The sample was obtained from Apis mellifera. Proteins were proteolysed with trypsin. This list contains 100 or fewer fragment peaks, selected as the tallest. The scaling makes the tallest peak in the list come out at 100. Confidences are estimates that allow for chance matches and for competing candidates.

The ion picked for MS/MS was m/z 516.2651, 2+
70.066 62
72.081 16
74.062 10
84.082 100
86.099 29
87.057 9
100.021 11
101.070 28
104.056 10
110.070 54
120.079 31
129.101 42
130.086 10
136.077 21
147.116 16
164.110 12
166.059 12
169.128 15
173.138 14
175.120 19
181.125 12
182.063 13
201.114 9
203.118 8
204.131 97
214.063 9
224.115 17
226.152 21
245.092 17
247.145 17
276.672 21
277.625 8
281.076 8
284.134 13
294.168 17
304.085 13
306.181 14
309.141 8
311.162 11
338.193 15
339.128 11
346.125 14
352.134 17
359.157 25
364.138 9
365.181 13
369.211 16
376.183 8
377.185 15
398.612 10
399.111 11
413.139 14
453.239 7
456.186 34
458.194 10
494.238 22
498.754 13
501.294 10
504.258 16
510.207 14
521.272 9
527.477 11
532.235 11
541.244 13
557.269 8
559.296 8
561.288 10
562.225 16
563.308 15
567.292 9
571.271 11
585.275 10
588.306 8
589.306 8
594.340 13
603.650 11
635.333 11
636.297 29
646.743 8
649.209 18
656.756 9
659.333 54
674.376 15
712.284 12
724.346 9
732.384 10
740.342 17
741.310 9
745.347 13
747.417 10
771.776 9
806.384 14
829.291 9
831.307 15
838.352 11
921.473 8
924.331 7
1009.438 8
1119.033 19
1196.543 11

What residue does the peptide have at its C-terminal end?
It is lysine (K).

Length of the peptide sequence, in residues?
The peptide is 9 residues long.

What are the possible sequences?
{"KPFPWGDGK": "99%"}

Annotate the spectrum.
70.07 = Imm-P; 84.08 = Imm-K-NH3; 120.08 = Imm-F; 129.10 = y1-H2O; 130.09 = y1-NH3; 147.12 = y1; 204.13 = y2; 226.15 = b2; 359.16 = y4-NH3; 376.18 = y4; 453.24 = b4-NH3; 456.19 = internal PWGD; 585.28 = internal PFPWG; 659.33 = y6; 806.38 = y7

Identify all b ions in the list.
b2.

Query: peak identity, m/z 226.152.
At m/z 226.152 the ion is b2, which denotes the first 2 residues (KP), charge 1+.

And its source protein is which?
Uncharacterized protein LOC100578821 (LOC100578821, A0A7M7L5B8), residues 356 to 364; it is shared, with other genes numbering 2.

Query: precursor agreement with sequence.
The theoretical value, m/z 516.2691, yields a relative error of -7.7 ppm.